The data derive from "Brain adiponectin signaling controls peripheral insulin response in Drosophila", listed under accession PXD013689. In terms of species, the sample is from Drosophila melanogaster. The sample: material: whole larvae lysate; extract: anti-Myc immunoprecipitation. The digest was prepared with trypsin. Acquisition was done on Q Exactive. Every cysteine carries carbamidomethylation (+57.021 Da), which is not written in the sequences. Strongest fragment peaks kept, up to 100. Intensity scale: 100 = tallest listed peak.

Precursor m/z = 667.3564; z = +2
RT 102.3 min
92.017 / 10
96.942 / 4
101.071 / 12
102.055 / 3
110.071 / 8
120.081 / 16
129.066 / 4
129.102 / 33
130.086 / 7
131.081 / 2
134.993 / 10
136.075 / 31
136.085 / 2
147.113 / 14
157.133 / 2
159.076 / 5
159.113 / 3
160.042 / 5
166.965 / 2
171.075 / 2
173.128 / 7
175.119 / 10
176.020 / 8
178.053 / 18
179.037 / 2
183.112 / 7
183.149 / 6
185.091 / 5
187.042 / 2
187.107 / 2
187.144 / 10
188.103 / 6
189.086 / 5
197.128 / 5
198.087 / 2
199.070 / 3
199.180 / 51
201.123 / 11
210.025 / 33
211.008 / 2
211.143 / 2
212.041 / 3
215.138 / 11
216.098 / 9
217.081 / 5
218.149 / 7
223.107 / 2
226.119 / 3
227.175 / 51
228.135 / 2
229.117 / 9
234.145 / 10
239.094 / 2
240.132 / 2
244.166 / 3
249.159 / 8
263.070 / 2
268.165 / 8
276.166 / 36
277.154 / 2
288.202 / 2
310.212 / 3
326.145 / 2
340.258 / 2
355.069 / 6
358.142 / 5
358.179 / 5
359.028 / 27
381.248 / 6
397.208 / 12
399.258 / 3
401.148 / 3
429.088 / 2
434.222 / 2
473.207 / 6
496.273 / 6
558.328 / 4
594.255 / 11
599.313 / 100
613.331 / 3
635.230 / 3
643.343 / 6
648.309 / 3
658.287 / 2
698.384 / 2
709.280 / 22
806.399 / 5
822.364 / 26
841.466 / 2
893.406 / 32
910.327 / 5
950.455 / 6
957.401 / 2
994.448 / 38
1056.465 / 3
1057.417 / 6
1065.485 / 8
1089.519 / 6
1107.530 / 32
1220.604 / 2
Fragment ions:
b2	227.175
a2	199.180
y9	994.448
y1-H2O	129.102
y8	893.406
y10	1107.530
y7	822.364
y6	709.280
y1	147.113
y2-NH3	201.123
y5	594.255
y2	218.149
y1-NH3	130.086
y10-H2O	1089.519
internal LLTA	399.258
y4	434.222
b3	340.258
y11	1220.604
Proposed peptide: LLLTAIDCTDAK, 99%
Chemical formula: C57H100N14O20S | Explained intensity: 36% | Bond coverage: 10 of 11 | Taxon: Drosophila melanogaster | Observed mass: 1332.698 Da